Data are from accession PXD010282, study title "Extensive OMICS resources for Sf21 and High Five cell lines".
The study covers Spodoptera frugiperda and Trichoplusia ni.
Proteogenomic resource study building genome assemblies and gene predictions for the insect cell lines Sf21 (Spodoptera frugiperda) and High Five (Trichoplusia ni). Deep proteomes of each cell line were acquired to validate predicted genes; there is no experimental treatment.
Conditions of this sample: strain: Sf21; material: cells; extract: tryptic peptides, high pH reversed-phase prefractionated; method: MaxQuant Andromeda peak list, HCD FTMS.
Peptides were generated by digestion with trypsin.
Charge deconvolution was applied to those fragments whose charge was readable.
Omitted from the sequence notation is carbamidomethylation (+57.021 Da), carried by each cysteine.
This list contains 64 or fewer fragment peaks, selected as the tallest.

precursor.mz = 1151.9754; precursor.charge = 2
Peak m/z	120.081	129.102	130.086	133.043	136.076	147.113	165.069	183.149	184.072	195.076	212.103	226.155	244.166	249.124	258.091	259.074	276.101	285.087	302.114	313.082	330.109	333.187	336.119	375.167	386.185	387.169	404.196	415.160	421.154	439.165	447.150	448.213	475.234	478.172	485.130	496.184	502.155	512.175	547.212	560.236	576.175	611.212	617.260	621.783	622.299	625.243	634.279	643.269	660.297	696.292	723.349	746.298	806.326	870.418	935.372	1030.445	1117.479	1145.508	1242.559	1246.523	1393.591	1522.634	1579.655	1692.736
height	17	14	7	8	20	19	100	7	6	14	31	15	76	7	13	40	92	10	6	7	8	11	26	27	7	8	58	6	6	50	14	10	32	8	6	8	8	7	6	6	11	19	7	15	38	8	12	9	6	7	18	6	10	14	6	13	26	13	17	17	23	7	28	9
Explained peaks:
147.113 → y1 +K
244.166 → y2 +P
404.196 → y3 +C
475.234 → y4 +A
622.299 → y5 +F
723.349 → y6 +T
870.418 → y7 +F
1030.445 → y8 +C
1117.479 → y9 +S
1246.523 → y10 +E
1393.591 → y11 +F
1522.634 → y12 +E
1579.655 → y13 +G
1692.736 → y14 +L
276.101 → b2 +M(ox)Q
439.165 → b3 +Y
496.184 → b4 +G
611.212 → b5 +D
129.102 → y1-H2O
130.086 → y1-NH3
226.155 → y2-H2O
386.185 → y3-H2O
387.169 → y3-NH3
212.103 → b2-CH4SO
258.091 → b2-H2O
259.074 → b2-NH3
375.167 → b3-CH4SO
421.154 → b3-H2O
478.172 → b4-H2O
547.212 → b5-CH4SO
660.297 → b6-CH4SO
249.124 → int(FT)
336.119 → int(YGD)
120.081 → imm. F
133.043 → imm. C(cam)
136.076 → imm. Y
Best hit: M(ox)QYGDLGEFESCFTFACPK
How sure: almost certain
Not ruled out: nothing close
Elemental formula: C101H143N23O33S3
Precursor mass error: -0.8 ppm
Cleavages seen: 17 of 18
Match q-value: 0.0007
Neutral mass: 2301.936 Da
Order not fixed by the main ion series: M1-Q2